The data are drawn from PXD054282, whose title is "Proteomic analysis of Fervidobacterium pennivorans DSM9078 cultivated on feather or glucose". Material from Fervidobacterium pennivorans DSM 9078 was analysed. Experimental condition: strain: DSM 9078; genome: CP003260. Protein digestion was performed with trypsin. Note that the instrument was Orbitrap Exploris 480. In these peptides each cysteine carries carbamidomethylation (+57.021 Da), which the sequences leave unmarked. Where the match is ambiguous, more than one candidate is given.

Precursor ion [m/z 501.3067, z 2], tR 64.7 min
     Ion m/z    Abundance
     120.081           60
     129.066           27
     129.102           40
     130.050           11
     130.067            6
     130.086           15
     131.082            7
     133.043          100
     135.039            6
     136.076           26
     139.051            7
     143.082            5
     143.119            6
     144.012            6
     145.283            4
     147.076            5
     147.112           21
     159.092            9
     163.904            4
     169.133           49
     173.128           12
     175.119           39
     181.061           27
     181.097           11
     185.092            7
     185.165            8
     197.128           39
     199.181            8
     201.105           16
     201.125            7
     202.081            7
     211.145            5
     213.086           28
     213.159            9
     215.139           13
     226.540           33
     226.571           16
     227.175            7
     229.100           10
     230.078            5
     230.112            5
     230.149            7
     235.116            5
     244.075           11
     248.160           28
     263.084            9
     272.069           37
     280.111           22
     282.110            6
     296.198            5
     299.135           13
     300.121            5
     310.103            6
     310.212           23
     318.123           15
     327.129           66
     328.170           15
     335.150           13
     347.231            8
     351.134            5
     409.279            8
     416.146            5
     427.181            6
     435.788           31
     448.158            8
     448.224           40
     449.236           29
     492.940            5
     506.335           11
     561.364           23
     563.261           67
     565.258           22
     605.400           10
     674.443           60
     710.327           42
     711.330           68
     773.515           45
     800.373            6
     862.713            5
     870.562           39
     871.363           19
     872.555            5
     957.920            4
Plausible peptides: {"MPVLLTVTK": "high"}
Molecular formula: C46H84N10O12S; Calculated mass: 1000.5991 Da; Cleavages seen: 7 of 8; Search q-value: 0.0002; Protein match: Electron transfer flavoprotein, beta subunit (Ferpe_0709, H9UBD9); Species: Fervidobacterium pennivorans
Interpreted peaks: 129.10 [y1-18]; 130.09 [y1-17]; 147.11 [y1]; 201.11 [a2]; 229.10 [b2]; 230.15 [y2-18]; 248.16 [y2]; 310.21 [int(PVL)]; 328.17 [b3]; 347.23 [y3]; 435.79 [y8^2]; 561.36 [y5]; 674.44 [y6]; 773.52 [y7]; 870.56 [y8]